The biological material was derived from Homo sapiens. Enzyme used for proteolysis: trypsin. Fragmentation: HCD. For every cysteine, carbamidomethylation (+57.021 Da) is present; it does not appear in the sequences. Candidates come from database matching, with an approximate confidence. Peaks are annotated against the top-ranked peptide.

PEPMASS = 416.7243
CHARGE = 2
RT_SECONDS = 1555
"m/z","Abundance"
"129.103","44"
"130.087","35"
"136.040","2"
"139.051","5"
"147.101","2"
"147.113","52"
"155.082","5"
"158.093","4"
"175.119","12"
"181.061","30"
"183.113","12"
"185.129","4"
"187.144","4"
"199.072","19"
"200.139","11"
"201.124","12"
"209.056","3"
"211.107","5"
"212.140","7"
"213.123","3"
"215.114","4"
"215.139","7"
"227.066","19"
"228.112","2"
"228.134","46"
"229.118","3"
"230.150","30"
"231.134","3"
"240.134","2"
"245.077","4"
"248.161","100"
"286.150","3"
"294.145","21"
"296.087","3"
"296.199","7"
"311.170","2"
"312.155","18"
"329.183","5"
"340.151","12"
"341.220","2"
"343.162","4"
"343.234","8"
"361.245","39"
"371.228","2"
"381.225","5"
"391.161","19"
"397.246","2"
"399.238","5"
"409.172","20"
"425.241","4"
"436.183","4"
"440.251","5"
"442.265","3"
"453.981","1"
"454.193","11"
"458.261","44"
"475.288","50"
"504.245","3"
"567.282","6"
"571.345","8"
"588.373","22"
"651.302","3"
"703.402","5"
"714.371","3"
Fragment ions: {"y1-H2O": 129.103, "y1-NH3": 130.087, "y1": 147.113, "internal IT-CO": 187.144, "internal LN-CO": 200.139, "internal DL-CO": 201.124, "internal IT": 215.139, "b2-H2O": 227.066, "internal LN": 228.134, "internal DL": 229.118, "y2-H2O": 230.150, "y2-NH3": 231.134, "b2": 245.077, "y2": 248.161, "internal NIT-H2O": 311.170, "internal NIT": 329.183, "b3-H2O": 340.151, "internal LNI": 341.220, "internal DLN": 343.162, "y3-H2O": 343.234, "y3": 361.245, "internal LNIT": 442.265, "b4-H2O": 454.193, "y4-NH3": 458.261, "y4": 475.288, "b5-H2O": 567.282, "y5-NH3": 571.345, "y5": 588.373, "y6": 703.402}
Likeliest peptide: EDLNITK
How sure: secure
Theoretical neutral mass: 831.4338 Da | Error: +0.3 ppm | Bond coverage: 6 of 6 | Protein match: Metalloendopeptidase OMA1, mitochondrial (OMA1, Q96E52) | Protein positions: 491-497 | Organism: Homo sapiens | Measured neutral mass: 831.434 Da